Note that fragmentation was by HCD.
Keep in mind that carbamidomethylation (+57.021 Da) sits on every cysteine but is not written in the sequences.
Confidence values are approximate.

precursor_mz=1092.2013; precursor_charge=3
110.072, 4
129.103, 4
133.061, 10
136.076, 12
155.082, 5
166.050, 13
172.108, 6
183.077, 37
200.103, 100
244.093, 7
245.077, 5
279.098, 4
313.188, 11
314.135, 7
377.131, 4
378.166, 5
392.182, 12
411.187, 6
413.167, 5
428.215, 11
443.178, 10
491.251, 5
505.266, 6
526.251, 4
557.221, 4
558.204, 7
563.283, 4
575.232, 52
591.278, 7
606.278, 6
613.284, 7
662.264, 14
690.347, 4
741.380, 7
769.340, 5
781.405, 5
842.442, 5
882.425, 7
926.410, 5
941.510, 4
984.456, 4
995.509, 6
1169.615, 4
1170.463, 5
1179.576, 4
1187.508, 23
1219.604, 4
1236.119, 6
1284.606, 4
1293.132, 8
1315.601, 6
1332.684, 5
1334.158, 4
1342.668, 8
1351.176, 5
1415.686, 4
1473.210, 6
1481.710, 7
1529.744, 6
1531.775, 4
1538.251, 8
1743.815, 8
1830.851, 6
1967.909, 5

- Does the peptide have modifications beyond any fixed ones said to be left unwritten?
  The answer is no.

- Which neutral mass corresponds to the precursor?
  The m/z less the proton mass (1.00728), all multiplied by 3, is 3273.582 Da.

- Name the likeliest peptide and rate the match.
  1. AQLDYVDLYLIHSPMSLKPGEELSPTDEN (confidence 99%)

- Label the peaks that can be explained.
  b2	200.103
y5	575.232
b2-NH3	183.077
y11	1187.508
y6	662.264
immonium Y	136.076
internal LDY	392.182
b3	313.188
b4	428.215
y1	133.061
internal PTDE	443.178
y27++	1538.251
y16	1743.815
y23++	1293.132
y24++	1342.668
y2-H2O	244.093
internal PGEELS	613.284
y26++	1481.710
internal PTD	314.135
b5	591.278
y5-NH3	558.204
y17	1830.851
y12	1315.601
internal DLYL	505.266
y27-NH3++	1529.744
a2	172.108
b4-NH3	411.187
y2-NH3	245.077
y18	1967.909
internal PGEE	413.167
internal LDYV	491.251
internal DYV	378.166
internal PG	155.082
y18++	984.456
a5	563.283
b6	690.347
y23-NH3++	1284.606
internal DY	279.098
b13	1531.775
y24-NH3++	1334.158
immonium H	110.072
y5-H2O	557.221
internal PGEEL	526.251
y3	377.131
y25-NH3++	1415.686

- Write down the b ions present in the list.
  b2, b3, b4, b5, b6 and b13.

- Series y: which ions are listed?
  y1, y3, y5, y6, y11, y12, y16, y17, y18, y23, y24, y26 and y27.

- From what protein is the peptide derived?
  Aldo-keto reductase family 1 member C3 (AKR1C3, P42330), residues 106 to 134.

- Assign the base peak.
  m/z 200.103 is due to b2, that is, the first 2 residues (AQ), charge 1+.